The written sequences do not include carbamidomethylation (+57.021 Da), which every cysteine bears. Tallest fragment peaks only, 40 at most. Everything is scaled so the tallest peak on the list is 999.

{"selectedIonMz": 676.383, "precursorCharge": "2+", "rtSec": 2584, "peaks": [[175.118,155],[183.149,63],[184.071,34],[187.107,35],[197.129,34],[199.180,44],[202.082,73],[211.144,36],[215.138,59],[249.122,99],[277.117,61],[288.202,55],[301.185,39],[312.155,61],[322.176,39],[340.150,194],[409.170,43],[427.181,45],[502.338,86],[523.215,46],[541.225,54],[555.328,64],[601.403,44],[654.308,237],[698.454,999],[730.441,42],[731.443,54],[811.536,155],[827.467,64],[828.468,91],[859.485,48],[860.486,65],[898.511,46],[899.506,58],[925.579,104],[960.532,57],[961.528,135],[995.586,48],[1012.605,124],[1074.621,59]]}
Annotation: y1 at 175.118, y2 at 288.202, y4 at 502.338, y5 at 601.403, y6 at 698.454, y7 at 811.536, y8 at 925.579, y9 at 1012.605, b3 at 340.150, b4 at 427.181, b5 at 541.225, b6 at 654.308, y9-NH3 at 995.586, b4-H2O at 409.170, b5-H2O at 523.215, a3 at 312.155, int LP-CO at 183.149, int SN-H2O at 184.071, int VS at 187.107, int PV at 197.129, int SN at 202.082, int LP at 211.144, int TL at 215.138
Sequence: (pyro)-QEVSNLPVTLLR
Reliability: high, 99%
Modified residues: cyclisation to pyroglutamate on the N-terminus
Elemental formula: C60H102N16O19
Calculated monoisotopic mass: 1350.7507 Da
Share of listed intensity explained: 72%
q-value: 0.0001
Precursor neutral mass: 1350.751 Da
Stretches of unproven order: Q1-V3, T9-L10

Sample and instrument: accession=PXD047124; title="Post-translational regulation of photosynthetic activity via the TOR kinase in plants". Biological source: Nicotiana benthamiana. The sample: material: leaf; treatment: biotin labelling; extract: streptavidin enrichment of biotinylated proteins. The proteins underwent trypsin digestion. The peptide ions were fragmented by HCD; the mass spectrometer was Q Exactive.